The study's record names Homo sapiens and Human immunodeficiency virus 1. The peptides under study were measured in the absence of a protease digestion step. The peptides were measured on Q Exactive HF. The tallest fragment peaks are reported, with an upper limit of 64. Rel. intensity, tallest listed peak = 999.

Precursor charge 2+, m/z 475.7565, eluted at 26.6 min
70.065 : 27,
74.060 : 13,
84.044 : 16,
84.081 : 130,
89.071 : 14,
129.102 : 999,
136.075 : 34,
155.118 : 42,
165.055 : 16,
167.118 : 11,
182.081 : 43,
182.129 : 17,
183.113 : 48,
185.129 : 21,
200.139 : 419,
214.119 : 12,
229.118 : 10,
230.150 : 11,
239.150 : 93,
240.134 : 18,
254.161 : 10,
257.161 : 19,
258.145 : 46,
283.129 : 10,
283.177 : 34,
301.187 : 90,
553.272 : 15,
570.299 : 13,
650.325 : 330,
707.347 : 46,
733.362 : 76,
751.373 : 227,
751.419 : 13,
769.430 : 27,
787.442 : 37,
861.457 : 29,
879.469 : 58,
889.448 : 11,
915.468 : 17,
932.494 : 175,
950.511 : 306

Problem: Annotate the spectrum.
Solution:
182.081  y1 +Y
283.129  y2 +T
553.272  y4 +RN
650.325  y5 +P
751.373  y6 +T
879.469  y7 +K
200.139  b2 +AK
301.187  b3 +T
769.430  b7
733.362  y6-18
861.457  y7-18
182.129  b2-18
183.113  b2-17
283.177  b3-18
751.419  b7-18
950.511  p
230.150  internal KT
254.161  internal PR
70.065  immonium P
74.060  immonium T
84.081  immonium K-17
136.075  immonium Y

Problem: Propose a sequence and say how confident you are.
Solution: AKTPRNTY
Chance of being right: 0.99

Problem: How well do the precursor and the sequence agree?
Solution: A theoretical m/z of 475.7563 puts the error at +0.3 ppm.

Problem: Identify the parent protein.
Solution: Proliferation marker protein Ki-67 (MKI67, P46013, Homo sapiens), residues 842 to 849.

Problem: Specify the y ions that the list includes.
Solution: y1, y2, y4, y5, y6 and y7.